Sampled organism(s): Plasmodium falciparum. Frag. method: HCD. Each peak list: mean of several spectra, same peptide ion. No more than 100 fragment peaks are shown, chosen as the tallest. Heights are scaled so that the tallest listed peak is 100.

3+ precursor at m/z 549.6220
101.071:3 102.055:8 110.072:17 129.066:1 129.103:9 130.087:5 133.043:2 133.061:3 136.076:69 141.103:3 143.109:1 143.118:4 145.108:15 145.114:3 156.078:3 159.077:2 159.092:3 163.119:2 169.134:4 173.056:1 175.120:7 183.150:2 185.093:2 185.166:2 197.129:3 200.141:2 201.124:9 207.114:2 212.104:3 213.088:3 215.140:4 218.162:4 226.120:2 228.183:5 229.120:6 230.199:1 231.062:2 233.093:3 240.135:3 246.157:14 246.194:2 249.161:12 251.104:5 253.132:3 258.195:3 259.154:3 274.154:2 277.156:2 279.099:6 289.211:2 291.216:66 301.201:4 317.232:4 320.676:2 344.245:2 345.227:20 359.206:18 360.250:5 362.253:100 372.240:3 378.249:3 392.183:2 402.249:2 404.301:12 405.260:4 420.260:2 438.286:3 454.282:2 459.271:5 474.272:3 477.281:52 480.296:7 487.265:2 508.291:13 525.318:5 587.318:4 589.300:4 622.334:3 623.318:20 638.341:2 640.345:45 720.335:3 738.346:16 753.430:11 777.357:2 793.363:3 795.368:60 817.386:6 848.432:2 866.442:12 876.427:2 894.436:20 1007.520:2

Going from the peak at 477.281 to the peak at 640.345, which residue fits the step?
The distance between the peaks is 163.064, which fits the residue mass of tyrosine (Y), 163.063.

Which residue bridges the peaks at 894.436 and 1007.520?
That is a gap of 113.084, so it matches leucine or isoleucine (L/I) (residue mass 113.084).

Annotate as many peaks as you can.
291.216 -> y1 +K[iTRAQ4plex], 362.253 -> y2 +A, 477.281 -> y3 +D, 640.345 -> y4 +Y, 320.676 -> y4^2+, 753.430 -> y5 +I, 246.157 -> b1 +[iTRAQ4plex]-T, 345.227 -> b2 +V, 508.291 -> b3 +Y, 623.318 -> b4 +D, 738.346 -> b5 +D, 795.368 -> b6 +G, 894.436 -> b7 +V, 1007.520 -> b8 +I, 344.245 -> y2-H2O, 459.271 -> y3-H2O, 622.334 -> y4-H2O, 720.335 -> b5-H2O, 777.357 -> b6-H2O, 876.427 -> b7-H2O, 218.162 -> a1, 317.232 -> a2, 480.296 -> a3, 866.442 -> a7, 173.056 -> internal DG, 231.062 -> internal DD, 249.161 -> internal IY-CO, 251.104 -> internal YD-CO, 277.156 -> internal IY, 279.099 -> internal YD, 392.183 -> internal IYD, 136.076 -> imm Y, 145.108 -> whole tag

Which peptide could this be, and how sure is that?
{"[iTRAQ4plex]-TVYDDGVIYDAK[iTRAQ4plex]": "99%"}